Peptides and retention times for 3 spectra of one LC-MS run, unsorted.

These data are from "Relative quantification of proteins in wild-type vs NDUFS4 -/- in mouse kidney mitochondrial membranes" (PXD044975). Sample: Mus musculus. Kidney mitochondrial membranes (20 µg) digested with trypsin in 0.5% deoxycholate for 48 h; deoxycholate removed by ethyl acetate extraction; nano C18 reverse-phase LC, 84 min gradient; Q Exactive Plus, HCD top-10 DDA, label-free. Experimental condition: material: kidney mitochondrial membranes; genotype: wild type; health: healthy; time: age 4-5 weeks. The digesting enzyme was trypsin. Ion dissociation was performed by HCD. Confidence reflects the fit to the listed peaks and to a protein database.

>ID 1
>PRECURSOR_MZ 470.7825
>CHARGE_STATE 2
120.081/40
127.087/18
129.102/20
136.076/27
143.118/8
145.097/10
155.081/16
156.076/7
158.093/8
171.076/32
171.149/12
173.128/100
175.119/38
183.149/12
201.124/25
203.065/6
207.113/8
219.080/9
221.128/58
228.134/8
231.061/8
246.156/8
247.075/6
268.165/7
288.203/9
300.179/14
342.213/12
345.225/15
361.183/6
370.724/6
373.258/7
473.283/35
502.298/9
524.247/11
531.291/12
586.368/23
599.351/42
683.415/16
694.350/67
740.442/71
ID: SLGPLQVAR (confidence 0.99)
Peak annotations: 127.087 int. GP-CO, 155.081 int. GP, 158.093 y1-NH3+, 173.128 a2+, 175.119 y1+, 201.124 b2+, 228.134 int. QV, 246.156 y2+, 268.165 int. LGP, 342.213 y6++, 345.225 y3+, 370.724 y7++, 473.283 y4+, 586.368 y5+, 683.415 y6+, 740.442 y7+
RT: 29.8 min

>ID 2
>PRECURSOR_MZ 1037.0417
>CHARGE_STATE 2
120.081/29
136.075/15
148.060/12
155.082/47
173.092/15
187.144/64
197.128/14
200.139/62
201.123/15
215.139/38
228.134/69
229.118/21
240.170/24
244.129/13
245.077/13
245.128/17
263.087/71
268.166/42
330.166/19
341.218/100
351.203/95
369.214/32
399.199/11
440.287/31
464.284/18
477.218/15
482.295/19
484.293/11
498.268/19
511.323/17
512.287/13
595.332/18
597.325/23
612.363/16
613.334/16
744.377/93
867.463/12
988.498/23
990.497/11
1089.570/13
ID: NILVATGSEVTPFPGITIDE (confidence 0.99)
Peak annotations: 120.081 imm(F), 148.060 y1+, 155.082 int. PG, 173.092 int. AT, 187.144 int. IT-CO, 197.128 int. IT-H2O, 200.139 a2+, 201.123 int. VT, 215.139 int. IT, 228.134 b2+, 229.118 int. EV, 245.077 y2-H2O+, 245.128 int. PF, 263.087 y2+, 268.166 int. PGI, 330.166 int. EVT, 341.218 b3+, 369.214 int. PGIT, 399.199 int. PFPG, 440.287 b4+, 477.218 y4+, 482.295 int. PGITI, 511.323 b5+, 512.287 int. PFPGI, 597.325 int. PGITID, 613.334 int. PFPGIT, 744.377 y7+, 867.463 b9-H2O+, 988.498 y9+
RT: 66.2 min

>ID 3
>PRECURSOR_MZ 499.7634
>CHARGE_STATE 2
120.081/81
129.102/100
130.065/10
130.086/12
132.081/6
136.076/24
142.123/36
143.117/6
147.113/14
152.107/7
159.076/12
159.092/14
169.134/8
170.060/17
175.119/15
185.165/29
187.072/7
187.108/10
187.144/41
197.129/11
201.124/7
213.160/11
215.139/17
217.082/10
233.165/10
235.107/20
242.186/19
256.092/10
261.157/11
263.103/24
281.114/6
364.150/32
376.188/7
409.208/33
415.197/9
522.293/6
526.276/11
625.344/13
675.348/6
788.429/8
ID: ITDFIKFD (confidence 0.95)
Peak annotations: 120.081 imm(F), 187.144 a2+, 197.129 b2-H2O+, 215.139 b2+, 263.103 y2-H2O+, 281.114 y2+, 364.150 int. TDF, 376.188 int. DFI, 409.208 y3+, 522.293 y4+
RT: 44.9 min